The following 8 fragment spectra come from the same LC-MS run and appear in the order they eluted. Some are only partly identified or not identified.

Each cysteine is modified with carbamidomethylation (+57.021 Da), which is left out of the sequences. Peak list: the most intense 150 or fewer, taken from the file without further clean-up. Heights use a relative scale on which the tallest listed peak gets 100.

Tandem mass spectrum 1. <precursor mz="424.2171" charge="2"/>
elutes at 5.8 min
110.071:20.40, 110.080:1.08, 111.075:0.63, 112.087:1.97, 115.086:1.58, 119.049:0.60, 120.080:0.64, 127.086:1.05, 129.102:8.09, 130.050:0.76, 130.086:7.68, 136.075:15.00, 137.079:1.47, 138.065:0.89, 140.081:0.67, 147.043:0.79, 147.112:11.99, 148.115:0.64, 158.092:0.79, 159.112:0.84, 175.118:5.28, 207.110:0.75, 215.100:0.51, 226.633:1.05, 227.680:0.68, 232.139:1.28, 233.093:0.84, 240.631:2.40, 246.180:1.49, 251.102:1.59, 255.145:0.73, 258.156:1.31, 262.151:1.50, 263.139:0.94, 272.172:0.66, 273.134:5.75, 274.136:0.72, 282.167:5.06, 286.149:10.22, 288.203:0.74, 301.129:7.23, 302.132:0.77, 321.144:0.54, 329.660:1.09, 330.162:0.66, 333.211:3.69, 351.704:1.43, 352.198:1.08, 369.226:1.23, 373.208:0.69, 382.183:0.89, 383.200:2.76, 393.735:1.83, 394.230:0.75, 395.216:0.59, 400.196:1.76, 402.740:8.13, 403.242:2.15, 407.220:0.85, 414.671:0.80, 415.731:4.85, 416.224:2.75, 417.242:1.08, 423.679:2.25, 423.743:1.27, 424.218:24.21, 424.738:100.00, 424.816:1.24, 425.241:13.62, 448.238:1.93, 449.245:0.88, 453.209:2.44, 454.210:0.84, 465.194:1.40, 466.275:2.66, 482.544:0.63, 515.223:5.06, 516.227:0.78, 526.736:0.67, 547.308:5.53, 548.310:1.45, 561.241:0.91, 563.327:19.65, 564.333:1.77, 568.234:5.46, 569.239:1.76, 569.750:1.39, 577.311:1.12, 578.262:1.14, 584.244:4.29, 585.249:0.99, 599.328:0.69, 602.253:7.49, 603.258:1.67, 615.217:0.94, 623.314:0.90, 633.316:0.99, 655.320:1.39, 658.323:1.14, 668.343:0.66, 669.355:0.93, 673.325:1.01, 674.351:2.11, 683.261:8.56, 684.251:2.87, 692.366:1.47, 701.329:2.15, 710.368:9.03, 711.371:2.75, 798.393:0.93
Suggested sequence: HYVDSVK (99%)
Peaks accounted for: {"147.112": "y1+", "246.180": "y2+", "333.211": "y3+", "448.238": "y4+", "547.308": "y5+", "710.368": "y6+", "301.129": "b2+", "400.196": "b3+", "515.223": "b4+", "602.253": "b5+", "701.329": "b6+", "129.102": "y1-H2O+", "130.086": "y1-NH3+", "382.183": "b3-H2O+", "584.244": "b5-H2O+", "273.134": "a2+", "673.325": "a6+", "424.218": "precursor++", "215.100": "int VD", "263.139": "int YV", "302.132": "int VDS", "465.194": "int YVDS", "110.071": "imm. H", "136.075": "imm. Y", "111.075": "imm. H M+1", "137.079": "imm. Y M+1", "148.115": "y1+ M+1", "274.136": "a2+ M+1", "449.245": "y4+ M+1", "516.227": "b4+ M+1", "548.310": "y5+ M+1", "585.249": "b5-H2O+ M+1", "603.258": "b5+ M+1", "711.371": "y6+ M+1"}

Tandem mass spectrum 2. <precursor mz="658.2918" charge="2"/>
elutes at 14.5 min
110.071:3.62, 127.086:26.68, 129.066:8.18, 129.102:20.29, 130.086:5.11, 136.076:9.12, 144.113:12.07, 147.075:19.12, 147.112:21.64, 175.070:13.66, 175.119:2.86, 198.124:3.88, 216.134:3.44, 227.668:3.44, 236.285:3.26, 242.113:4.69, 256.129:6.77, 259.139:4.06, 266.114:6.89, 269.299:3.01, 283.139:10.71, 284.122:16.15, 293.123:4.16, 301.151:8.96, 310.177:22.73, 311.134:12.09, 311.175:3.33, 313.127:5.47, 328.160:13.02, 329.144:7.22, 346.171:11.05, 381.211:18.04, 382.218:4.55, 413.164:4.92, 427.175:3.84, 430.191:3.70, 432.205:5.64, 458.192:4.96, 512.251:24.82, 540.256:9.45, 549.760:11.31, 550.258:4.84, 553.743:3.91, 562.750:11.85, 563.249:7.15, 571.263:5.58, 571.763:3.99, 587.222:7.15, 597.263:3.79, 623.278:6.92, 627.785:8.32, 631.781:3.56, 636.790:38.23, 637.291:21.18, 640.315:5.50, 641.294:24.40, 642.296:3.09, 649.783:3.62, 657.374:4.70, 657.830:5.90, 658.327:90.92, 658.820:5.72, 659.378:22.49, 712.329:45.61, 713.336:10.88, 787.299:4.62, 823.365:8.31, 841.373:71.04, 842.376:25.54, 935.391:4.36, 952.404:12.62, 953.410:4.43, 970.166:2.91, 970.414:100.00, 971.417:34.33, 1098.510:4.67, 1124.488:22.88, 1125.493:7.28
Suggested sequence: SSK[Carbamyl]EEAEMAYK (90%)
Peaks accounted for: {"147.112": "y1+", "310.177": "y2+", "381.211": "y3+", "512.251": "y4+", "641.294": "y5+", "712.329": "y6+", "841.373": "y7+", "970.414": "y8+", "571.263": "y9++", "175.070": "b2+", "346.171": "b3+", "129.102": "y1-H2O+", "130.086": "y1-NH3+", "623.278": "y5-H2O+", "823.365": "y7-H2O+", "952.404": "y8-H2O+", "1124.488": "y9-NH3+", "562.750": "y9-NH3++", "328.160": "b3-H2O+", "329.144": "b3-NH3+", "587.222": "b5-NH3+", "787.299": "b7-NH3+", "147.075": "a2+", "649.783": "precursor-NH3++", "259.139": "int SK[Carbamyl]", "283.139": "int K[Carbamyl]E-H2O", "301.151": "int K[Carbamyl]E", "430.191": "int K[Carbamyl]EE", "136.076": "imm. Y", "382.218": "y3+ M+1", "563.249": "y9-NH3++ M+1", "571.763": "y9++ M+1", "642.296": "y5+ M+1", "713.336": "y6+ M+1", "842.376": "y7+ M+1", "953.410": "y8-H2O+ M+1", "971.417": "y8+ M+1", "1125.493": "y9-NH3+ M+1"}

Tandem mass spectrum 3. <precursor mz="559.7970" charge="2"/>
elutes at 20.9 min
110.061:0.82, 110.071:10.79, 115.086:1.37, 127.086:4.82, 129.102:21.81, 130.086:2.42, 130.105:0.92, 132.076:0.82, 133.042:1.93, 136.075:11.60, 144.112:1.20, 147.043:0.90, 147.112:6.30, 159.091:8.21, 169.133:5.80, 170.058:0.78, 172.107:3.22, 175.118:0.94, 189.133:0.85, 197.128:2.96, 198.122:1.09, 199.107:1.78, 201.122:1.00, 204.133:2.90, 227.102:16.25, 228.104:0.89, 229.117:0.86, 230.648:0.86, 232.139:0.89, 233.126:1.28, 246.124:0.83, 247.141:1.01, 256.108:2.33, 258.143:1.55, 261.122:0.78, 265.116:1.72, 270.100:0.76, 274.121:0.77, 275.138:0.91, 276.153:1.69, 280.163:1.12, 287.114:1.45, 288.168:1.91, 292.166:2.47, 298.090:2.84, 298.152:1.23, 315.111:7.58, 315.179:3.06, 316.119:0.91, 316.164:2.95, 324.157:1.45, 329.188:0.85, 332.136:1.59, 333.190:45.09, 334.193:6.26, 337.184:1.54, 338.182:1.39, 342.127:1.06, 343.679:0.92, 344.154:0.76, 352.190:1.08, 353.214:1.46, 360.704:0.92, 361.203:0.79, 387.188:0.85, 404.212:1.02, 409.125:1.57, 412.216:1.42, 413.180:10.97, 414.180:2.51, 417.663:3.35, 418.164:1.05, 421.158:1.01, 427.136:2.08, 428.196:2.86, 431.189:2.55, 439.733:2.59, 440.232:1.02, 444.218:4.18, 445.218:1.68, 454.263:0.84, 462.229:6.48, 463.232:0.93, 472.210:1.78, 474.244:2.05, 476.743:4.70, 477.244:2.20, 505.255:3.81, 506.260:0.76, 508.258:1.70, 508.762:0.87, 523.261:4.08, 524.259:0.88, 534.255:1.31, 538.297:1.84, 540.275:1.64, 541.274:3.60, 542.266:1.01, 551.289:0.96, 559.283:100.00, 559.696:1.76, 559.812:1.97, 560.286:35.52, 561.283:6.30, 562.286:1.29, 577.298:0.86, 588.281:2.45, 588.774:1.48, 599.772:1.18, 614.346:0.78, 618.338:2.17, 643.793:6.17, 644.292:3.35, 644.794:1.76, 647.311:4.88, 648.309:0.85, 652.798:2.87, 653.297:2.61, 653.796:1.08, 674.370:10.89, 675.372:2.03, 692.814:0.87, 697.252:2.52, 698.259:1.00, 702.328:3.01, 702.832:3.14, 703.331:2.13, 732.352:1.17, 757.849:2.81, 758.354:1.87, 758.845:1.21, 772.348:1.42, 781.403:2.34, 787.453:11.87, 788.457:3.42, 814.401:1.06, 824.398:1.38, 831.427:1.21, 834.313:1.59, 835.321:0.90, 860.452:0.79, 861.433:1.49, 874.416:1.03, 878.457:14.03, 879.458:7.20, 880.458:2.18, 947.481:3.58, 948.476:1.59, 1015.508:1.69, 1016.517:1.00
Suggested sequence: K[Carbamyl]CIIVEEGK (90%)
Peaks accounted for: {"147.112": "y1+", "204.133": "y2+", "674.370": "y6+", "787.453": "y7+", "947.481": "y8+", "474.244": "y8++", "332.136": "b2+", "329.188": "b5++", "129.102": "y1-H2O+", "130.086": "y1-NH3+", "315.111": "b2-NH3+", "428.196": "b3-NH3+", "541.274": "b4-NH3+", "144.112": "a1+", "133.042": "imm. C(cam)", "130.105": "y1-H2O+ M+1", "675.372": "y6+ M+1", "788.457": "y7+ M+1", "948.476": "y8+ M+1"}

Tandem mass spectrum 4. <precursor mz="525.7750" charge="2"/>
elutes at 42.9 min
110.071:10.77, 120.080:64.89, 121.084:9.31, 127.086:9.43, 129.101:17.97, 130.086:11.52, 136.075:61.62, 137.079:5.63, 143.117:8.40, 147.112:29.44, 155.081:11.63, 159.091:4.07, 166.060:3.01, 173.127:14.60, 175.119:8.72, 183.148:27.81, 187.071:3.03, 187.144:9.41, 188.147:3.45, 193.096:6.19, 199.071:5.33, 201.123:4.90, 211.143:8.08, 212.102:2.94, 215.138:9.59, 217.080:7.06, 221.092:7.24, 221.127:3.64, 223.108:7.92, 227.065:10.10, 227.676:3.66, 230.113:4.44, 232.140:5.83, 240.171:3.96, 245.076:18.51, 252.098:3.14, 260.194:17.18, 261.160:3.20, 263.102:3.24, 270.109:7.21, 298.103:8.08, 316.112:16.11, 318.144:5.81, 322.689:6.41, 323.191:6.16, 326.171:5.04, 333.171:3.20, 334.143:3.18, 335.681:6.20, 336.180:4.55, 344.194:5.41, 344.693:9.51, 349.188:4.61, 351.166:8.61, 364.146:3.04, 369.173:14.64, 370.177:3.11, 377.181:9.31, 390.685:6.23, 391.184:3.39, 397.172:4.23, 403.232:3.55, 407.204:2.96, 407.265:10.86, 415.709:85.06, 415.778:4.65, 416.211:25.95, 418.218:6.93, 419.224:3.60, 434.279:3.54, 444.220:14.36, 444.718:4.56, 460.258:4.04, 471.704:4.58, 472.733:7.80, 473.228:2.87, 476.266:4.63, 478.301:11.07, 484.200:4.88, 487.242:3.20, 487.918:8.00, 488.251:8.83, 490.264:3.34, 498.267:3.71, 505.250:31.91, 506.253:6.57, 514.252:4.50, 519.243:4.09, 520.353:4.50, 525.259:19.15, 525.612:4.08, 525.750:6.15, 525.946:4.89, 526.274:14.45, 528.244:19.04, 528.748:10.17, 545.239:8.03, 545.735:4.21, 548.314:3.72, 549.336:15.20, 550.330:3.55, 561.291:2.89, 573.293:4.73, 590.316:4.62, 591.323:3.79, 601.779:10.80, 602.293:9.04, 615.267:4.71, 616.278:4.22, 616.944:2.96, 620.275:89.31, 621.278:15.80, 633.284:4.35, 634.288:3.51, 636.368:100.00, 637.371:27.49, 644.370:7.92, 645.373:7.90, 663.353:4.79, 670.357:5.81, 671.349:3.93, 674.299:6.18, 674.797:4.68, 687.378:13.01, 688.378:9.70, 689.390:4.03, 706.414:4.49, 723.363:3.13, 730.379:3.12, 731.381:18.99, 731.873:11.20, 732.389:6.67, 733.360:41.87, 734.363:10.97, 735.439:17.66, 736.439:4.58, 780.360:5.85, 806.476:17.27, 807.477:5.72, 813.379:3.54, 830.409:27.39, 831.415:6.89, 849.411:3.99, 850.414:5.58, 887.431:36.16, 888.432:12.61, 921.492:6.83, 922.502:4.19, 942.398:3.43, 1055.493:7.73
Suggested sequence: EDALQSFLK (98%)
Peaks accounted for: {"147.112": "y1+", "260.194": "y2+", "407.265": "y3+", "735.439": "y6+", "806.476": "y7+", "921.492": "y8+", "245.076": "b2+", "316.112": "b3+", "129.101": "y1-H2O+", "130.086": "y1-NH3+", "227.065": "b2-H2O+", "298.103": "b3-H2O+", "887.431": "b8-NH3+", "217.080": "a2+", "120.080": "imm. F", "121.084": "imm. F M+1", "736.439": "y6+ M+1", "807.477": "y7+ M+1", "888.432": "b8-NH3+ M+1", "922.502": "y8+ M+1"}

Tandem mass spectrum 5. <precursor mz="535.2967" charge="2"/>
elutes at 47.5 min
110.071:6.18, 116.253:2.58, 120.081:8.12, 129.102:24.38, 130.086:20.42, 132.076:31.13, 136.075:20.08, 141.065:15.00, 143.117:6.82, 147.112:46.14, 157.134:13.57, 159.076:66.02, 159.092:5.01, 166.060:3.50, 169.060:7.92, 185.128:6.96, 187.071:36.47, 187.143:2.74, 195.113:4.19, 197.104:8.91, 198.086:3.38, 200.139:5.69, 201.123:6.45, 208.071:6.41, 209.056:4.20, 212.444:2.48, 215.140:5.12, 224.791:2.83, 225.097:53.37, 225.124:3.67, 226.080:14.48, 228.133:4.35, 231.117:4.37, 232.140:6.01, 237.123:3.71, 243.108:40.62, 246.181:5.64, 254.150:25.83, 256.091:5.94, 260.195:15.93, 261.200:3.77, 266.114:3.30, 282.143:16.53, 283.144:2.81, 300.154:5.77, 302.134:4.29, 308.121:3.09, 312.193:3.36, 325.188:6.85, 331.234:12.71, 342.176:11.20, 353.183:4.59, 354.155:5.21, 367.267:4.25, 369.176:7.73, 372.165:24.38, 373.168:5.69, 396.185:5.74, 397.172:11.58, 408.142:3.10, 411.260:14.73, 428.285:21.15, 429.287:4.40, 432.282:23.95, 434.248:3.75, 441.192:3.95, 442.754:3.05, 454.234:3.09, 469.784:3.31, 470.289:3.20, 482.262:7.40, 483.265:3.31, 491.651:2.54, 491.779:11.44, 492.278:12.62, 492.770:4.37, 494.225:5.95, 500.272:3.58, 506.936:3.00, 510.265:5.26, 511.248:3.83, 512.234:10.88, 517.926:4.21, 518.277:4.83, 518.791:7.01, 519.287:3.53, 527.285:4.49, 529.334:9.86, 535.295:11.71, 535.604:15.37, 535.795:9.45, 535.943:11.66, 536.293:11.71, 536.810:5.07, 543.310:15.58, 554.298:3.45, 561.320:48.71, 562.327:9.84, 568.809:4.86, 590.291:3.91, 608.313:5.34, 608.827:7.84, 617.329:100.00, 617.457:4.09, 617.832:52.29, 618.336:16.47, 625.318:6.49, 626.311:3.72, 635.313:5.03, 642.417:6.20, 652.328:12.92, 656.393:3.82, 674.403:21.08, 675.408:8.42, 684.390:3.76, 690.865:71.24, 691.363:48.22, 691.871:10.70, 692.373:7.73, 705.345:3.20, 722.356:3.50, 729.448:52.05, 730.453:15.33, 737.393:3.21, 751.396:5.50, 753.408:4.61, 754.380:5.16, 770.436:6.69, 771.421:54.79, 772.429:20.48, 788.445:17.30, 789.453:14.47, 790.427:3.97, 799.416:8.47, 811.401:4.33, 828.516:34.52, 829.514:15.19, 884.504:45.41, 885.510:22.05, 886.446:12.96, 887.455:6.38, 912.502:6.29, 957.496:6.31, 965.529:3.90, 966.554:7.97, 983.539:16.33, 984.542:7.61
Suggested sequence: D[Dehydrated]ALNIETAIK (60%)
Peaks accounted for: {"147.112": "y1+", "260.195": "y2+", "331.234": "y3+", "432.282": "y4+", "561.320": "y5+", "674.403": "y6+", "788.445": "y7+", "169.060": "b2+", "282.143": "b3+", "396.185": "b4+", "129.102": "y1-H2O+", "130.086": "y1-NH3+", "543.310": "y5-H2O+", "656.393": "y6-H2O+", "770.436": "y7-H2O+", "771.421": "y7-NH3+", "884.504": "y8-NH3+", "442.754": "y8-NH3++", "141.065": "a2+", "254.150": "a3+", "535.295": "precursor++", "302.134": "int ETA", "261.200": "y2+ M+1", "283.144": "b3+ M+1", "535.795": "precursor++ M+1", "536.293": "precursor++ M+2", "562.327": "y5+ M+1", "675.408": "y6+ M+1", "772.429": "y7-NH3+ M+1", "789.453": "y7+ M+1", "885.510": "y8-NH3+ M+1"}

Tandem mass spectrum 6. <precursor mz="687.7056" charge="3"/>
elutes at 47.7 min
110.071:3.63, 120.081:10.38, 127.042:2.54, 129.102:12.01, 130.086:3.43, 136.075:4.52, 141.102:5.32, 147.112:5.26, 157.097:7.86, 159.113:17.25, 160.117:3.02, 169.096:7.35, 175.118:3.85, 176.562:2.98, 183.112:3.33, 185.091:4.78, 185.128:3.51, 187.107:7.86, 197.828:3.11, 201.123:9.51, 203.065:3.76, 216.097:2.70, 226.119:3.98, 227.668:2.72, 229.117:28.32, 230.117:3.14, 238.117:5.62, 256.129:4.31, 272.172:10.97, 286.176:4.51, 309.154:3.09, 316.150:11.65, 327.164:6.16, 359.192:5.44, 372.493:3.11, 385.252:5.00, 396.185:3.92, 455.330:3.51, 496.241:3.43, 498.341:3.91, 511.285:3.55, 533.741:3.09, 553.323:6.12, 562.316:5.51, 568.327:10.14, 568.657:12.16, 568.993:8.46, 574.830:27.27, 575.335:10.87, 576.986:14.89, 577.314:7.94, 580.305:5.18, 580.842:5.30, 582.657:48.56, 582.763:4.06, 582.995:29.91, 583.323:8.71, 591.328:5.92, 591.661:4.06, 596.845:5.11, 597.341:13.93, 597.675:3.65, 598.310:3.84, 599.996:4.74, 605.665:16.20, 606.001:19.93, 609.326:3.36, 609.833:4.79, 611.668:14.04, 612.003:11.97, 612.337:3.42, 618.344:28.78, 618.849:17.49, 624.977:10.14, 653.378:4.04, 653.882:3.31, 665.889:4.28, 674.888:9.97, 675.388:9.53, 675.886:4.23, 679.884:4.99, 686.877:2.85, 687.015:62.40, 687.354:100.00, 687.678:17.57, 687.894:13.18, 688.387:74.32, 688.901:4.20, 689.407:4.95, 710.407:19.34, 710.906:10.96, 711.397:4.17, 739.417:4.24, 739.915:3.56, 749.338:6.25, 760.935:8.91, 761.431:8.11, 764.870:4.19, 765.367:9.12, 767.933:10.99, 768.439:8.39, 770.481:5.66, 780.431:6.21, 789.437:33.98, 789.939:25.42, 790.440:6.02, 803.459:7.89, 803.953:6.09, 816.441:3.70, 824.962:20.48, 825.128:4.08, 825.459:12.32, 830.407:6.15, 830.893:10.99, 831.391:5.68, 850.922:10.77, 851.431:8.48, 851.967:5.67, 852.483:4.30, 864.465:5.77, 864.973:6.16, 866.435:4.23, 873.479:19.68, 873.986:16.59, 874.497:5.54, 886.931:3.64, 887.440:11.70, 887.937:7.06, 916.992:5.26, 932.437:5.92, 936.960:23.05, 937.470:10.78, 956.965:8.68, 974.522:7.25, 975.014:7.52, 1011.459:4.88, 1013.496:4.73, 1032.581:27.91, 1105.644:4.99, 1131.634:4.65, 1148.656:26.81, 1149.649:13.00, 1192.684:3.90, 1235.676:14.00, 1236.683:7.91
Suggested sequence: LDSPAGTALSPSGHTK[Carbamyl]LLPR (65%)
Peaks accounted for: {"175.118": "y1+", "272.172": "y2+", "385.252": "y3+", "498.341": "y4+", "770.481": "y6+", "1148.656": "y10+", "574.830": "y10++", "1235.676": "y11+", "618.344": "y11++", "674.888": "y12++", "710.407": "y13++", "760.935": "y14++", "789.437": "y15++", "824.962": "y16++", "873.479": "y17++", "582.657": "y17+++", "916.992": "y18++", "611.668": "y18+++", "974.522": "y19++", "229.117": "b2+", "316.150": "b3+", "1131.634": "y10-NH3+", "609.833": "y11-NH3++", "665.889": "y12-H2O++", "780.431": "y15-H2O++", "816.441": "y16-NH3++", "864.465": "y17-H2O++", "830.407": "b17-NH3++", "201.123": "a2+", "226.119": "int PAG", "238.117": "int SPA-H2O", "256.129": "int SPA", "286.176": "int TAL", "327.164": "int PAGT", "511.285": "int PAGTAL", "110.071": "imm. H", "575.335": "y10++ M+1", "582.995": "y17+++ M+1", "612.003": "y18+++ M+1", "612.337": "y18+++ M+2", "618.849": "y11++ M+1", "675.388": "y12++ M+1", "675.886": "y12++ M+2", "710.906": "y13++ M+1", "761.431": "y14++ M+1", "789.939": "y15++ M+1", "790.440": "y15++ M+2", "825.459": "y16++ M+1", "864.973": "y17-H2O++ M+1", "873.986": "y17++ M+1", "1236.683": "y11+ M+1"}

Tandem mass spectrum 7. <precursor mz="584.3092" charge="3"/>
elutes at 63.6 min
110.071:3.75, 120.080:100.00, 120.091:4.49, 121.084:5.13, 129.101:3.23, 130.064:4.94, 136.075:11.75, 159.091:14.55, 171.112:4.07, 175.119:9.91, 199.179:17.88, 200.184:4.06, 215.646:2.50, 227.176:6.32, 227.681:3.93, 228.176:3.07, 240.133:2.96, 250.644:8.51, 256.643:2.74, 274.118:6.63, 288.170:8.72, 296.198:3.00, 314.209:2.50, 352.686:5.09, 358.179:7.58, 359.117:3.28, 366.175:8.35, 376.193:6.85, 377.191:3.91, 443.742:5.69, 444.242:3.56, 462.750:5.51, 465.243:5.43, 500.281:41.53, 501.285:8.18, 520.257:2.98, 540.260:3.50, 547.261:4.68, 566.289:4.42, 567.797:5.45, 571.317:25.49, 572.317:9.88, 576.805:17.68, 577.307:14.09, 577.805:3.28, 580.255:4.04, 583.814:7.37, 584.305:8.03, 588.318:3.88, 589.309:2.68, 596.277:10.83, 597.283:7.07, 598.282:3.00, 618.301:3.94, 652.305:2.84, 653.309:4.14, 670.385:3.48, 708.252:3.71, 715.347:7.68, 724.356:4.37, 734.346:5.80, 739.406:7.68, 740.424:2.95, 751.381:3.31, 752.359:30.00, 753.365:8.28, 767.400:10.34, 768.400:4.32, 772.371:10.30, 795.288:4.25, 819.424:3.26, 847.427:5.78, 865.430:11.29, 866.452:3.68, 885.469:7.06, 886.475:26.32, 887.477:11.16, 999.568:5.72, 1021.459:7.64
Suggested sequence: IDHVTGEIFS[Dehydrated]VAPLDR (90%)
Peaks accounted for: {"175.119": "y1+", "500.281": "y4+", "250.644": "y4++", "571.317": "y5+", "670.385": "y6+", "739.406": "y7+", "886.475": "y8+", "443.742": "y8++", "366.175": "b3+", "465.243": "b4+", "566.289": "b5+", "752.359": "b7+", "865.430": "b8+", "734.346": "b7-H2O+", "847.427": "b8-H2O+", "724.356": "a7+", "584.305": "precursor+++", "171.112": "int VA", "240.133": "int S[Dehydrated]VA", "110.071": "imm. H", "120.080": "imm. F", "121.084": "imm. F M+1", "444.242": "y8++ M+1", "501.285": "y4+ M+1", "572.317": "y5+ M+1", "753.365": "b7+ M+1", "887.477": "y8+ M+1"}

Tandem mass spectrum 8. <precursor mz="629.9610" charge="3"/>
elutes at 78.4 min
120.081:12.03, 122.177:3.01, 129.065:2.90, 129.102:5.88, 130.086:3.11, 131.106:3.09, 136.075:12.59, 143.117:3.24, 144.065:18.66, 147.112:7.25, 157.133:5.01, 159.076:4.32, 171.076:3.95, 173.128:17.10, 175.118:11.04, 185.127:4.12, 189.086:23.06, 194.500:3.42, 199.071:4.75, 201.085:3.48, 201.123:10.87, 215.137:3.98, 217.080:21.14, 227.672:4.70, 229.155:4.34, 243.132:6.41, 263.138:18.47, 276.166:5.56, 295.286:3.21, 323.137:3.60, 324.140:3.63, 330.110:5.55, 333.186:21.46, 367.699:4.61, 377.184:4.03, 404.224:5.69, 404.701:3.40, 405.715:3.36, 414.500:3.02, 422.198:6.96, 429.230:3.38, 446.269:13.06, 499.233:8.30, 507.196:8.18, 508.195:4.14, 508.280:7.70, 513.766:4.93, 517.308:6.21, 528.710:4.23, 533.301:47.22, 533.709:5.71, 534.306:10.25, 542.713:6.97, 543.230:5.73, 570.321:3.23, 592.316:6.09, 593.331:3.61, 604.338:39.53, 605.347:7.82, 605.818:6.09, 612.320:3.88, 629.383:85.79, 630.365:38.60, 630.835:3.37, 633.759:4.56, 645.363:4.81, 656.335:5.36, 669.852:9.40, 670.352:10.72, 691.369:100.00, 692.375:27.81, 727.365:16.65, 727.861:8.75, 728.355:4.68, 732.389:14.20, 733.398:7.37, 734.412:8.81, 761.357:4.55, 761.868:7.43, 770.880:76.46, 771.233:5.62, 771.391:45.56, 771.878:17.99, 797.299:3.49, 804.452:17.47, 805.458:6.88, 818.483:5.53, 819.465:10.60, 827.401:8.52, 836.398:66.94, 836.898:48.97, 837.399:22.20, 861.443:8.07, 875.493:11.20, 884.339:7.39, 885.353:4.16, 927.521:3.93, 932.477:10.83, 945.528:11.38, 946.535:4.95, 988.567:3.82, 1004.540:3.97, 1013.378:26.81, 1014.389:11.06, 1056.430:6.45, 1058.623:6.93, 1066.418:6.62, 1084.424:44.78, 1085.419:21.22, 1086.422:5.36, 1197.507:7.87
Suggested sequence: DTMSDQALEALSASLGTR and a sodium ion in place of a proton (+21.982 Da), position not fixed by the fragments (90%)
Peaks accounted for: {"175.118": "y1+", "276.166": "y2+", "333.186": "y3+", "446.269": "y4+", "533.301": "y5+", "604.338": "y6+", "691.369": "y7+", "804.452": "y8+", "875.493": "y9+", "513.766": "y10++", "605.818": "y12++", "669.852": "y13++", "727.365": "y14++", "770.880": "y15++", "836.398": "y16++", "217.080": "b2+", "1013.378": "b9+", "1084.424": "b10+", "1197.507": "b11+", "761.868": "y15-H2O++", "827.401": "y16-H2O++", "199.071": "b2-H2O+", "330.110": "b3-H2O+", "1066.418": "b10-H2O+", "189.086": "a2+", "157.133": "int AL-CO", "159.076": "int SA", "173.128": "int LS-CO", "185.127": "int AL", "201.123": "int LS", "534.306": "y5+ M+1", "605.347": "y6+ M+1", "670.352": "y13++ M+1", "692.375": "y7+ M+1", "727.861": "y14++ M+1", "805.458": "y8+ M+1", "836.898": "y16++ M+1", "837.399": "y16++ M+2", "1014.389": "b9+ M+1", "1085.419": "b10+ M+1", "1086.422": "b10+ M+2"}

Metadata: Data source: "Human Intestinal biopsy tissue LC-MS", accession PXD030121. Sample organism: Homo sapiens. The sample: material: colon biopsy tissue; clinical group: severe ulcerative colitis; treatment: none (no infliximab history). The protease here was trypsin. Note that the data were acquired on Orbitrap Exploris 480 with HCD fragmentation.